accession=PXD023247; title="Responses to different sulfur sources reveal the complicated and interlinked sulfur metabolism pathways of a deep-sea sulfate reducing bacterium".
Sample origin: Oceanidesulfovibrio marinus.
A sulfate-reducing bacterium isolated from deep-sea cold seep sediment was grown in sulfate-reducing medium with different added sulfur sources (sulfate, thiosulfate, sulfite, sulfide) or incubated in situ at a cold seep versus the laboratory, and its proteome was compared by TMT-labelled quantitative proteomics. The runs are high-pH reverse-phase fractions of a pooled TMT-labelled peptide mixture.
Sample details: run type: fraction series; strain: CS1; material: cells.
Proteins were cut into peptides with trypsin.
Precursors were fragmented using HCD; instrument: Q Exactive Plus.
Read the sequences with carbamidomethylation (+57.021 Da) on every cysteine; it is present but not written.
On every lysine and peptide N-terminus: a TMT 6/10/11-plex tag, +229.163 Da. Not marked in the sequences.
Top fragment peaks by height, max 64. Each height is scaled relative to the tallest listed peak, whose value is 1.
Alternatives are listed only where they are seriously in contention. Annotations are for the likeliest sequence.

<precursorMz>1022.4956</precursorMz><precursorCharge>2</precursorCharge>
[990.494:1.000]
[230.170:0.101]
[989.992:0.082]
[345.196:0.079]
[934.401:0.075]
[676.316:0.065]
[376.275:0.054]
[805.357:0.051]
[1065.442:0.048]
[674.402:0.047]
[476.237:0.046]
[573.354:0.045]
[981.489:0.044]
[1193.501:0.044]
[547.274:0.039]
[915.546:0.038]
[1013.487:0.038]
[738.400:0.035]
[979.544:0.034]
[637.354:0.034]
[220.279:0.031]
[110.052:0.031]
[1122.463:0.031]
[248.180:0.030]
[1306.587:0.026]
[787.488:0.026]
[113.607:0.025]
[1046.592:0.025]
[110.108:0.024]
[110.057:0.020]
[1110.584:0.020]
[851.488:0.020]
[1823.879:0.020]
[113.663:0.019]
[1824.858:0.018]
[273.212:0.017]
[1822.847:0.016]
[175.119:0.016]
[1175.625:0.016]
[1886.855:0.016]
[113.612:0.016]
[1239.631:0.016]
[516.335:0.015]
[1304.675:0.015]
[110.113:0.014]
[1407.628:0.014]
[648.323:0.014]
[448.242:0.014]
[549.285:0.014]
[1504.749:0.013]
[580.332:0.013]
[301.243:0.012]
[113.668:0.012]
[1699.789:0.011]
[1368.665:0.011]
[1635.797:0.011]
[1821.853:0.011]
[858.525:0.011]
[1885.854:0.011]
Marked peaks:
376.275 y1 +K
580.332 y3 +GM(+15.99)
637.354 y4 +G
738.400 y5 +T
851.488 y6 +L
979.544 y8 +GA
1110.584 y9 +M
1239.631 y10 +E
1368.665 y11 +E
1699.789 y14 +MAE
345.196 b1 +D
476.237 b2 +M
547.274 b3 +A
676.316 b4 +E
805.357 b5 +E
934.401 b6 +E
1065.442 b7 +M
1122.463 b8 +G
1193.501 b9 +A
1306.587 b10 +L
1407.628 b11 +T
516.335 y3-CH4SO
573.354 y4-CH4SO
674.402 y5-CH4SO
787.488 y6-CH4SO
858.525 y7-CH4SO
915.546 y8-CH4SO
1046.592 y9-CH4SO
1175.625 y10-CH4SO
1304.675 y11-CH4SO
1504.749 y13-CH4SO
1635.797 y14-CH4SO
448.242 a2
648.323 a4
990.494 precursor-CH4SO²⁺
1013.487 precursor-H2O²⁺
230.170 cleaved tag
ID: DMAEEEMGALTGGM(+15.99)K
Est. probability: 0.99
Also possible: none
Mods: oxidation on M14
Chemical formula: C78[13C]8H144N18[15N]2O30S3
Mass error: +1.9 ppm
Matched intensity: 81%
Bonds covered: 13 of 14
From protein: Nucleoid-associated protein DQK91_10165 (DQK91_10165, A0A6P1ZI40)
Residues: 84-98
Organism: Oceanidesulfovibrio marinus
Measured neutral mass: 2042.977 Da